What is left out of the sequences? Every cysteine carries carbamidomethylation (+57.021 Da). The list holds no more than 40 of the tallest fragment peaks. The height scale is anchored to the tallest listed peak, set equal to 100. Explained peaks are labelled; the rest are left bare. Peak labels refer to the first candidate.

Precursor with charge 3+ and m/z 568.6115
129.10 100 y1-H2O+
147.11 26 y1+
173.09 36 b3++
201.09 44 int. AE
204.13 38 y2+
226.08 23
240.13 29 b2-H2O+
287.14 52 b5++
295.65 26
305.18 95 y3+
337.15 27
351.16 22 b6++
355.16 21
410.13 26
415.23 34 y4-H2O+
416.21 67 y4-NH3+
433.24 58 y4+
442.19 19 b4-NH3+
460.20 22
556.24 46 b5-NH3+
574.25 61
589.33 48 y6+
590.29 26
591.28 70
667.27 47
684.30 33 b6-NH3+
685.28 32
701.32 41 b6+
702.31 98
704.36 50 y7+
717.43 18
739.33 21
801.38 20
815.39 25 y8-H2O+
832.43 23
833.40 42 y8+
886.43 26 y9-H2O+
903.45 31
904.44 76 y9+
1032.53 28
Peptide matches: {"KESNNQVAEN(+0.98)GVQTGK": "confident"}
Mods: deamidation on N10; Theoretical neutral mass: 1702.8122 Da; Error: +0.3 ppm; Matched intensity: 62%; Backbone bonds with an ion: 11 of 15; Order not fixed by the main ion series: K1-S3, G11-V12

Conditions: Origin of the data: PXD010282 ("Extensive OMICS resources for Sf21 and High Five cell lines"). The study covers Spodoptera frugiperda and Trichoplusia ni. Conditions of this sample: strain: Sf21; material: cells; extract: tryptic peptides, high pH reversed-phase prefractionated; method: MaxQuant Andromeda peak list, HCD FTMS. The sample was digested using trypsin. Processing: isotope clusters collapsed and converted to charge 1; other peaks left as measured.